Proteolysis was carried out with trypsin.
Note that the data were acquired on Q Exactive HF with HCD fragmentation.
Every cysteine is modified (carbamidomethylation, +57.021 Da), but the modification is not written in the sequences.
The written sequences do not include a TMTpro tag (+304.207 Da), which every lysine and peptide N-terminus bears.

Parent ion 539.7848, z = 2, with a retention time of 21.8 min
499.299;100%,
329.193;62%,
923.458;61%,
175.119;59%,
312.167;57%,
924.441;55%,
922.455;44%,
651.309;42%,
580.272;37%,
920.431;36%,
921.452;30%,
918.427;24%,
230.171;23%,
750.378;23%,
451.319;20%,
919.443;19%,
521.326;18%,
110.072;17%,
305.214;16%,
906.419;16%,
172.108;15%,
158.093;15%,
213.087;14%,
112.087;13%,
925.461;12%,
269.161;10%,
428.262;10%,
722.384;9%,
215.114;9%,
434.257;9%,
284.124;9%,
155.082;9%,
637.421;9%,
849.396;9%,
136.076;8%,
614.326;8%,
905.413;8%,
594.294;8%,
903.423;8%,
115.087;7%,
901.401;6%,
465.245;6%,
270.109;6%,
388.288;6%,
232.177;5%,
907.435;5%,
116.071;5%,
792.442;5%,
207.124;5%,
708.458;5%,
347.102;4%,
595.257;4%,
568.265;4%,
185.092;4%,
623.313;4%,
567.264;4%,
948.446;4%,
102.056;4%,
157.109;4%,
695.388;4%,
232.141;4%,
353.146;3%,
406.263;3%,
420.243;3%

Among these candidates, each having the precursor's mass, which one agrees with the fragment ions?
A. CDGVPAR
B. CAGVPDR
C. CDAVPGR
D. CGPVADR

Option C.

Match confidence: very strong
Explained peaks: 112.087 [immonium R-NH3] | 155.082 [int. PG] | 157.109 [y1-H2O] | 158.093 [y1-NH3] | 175.119 [y1] | 215.114 [y2-NH3] | 232.141 [y2] | 305.214 [whole tag] | 312.167 [y3-NH3] | 329.193 [y3] | 428.262 [y4] | 465.245 [b1] | 499.299 [y5] | 580.272 [b2] | 614.326 [y6] | 623.313 [a3] | 651.309 [b3] | 722.384 [a4] | 750.378 [b4]